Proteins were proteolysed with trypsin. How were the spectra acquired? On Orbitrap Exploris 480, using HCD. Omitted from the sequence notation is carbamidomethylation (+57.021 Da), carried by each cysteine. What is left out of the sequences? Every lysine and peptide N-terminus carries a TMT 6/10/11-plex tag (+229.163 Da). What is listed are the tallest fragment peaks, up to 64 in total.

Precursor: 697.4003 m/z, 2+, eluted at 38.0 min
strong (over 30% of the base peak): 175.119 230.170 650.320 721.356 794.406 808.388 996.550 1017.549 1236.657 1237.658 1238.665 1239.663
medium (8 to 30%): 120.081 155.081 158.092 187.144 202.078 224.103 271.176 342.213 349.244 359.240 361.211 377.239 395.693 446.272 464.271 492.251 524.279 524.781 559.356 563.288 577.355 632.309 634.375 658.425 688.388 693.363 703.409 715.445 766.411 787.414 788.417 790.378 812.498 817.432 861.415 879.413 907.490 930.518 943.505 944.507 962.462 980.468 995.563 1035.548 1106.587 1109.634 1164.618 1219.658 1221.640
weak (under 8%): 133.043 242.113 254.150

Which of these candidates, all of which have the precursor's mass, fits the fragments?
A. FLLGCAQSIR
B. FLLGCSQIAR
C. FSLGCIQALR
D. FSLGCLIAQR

Final answer: C, FSLGCIQALR.

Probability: 90%
Assignments: 120.081 is immonium F | 133.043 is immonium C(cam) | 158.092 is y1-NH3 | 175.119 is y1 | 230.170 is tag ion | 271.176 is y2-NH3 | 342.213 is y3-NH3 | 349.244 is a1 | 359.240 is y3 | 377.239 is b1 | 464.271 is b2 | 577.355 is b3 | 634.375 is b4 | 688.388 is precursor-H2O²⁺ | 766.411 is a5 | 794.406 is b5 | 817.432 is y7 | 907.490 is b6 | 930.518 is y8 | 1017.549 is y9 | 1035.548 is b7 | 1106.587 is b8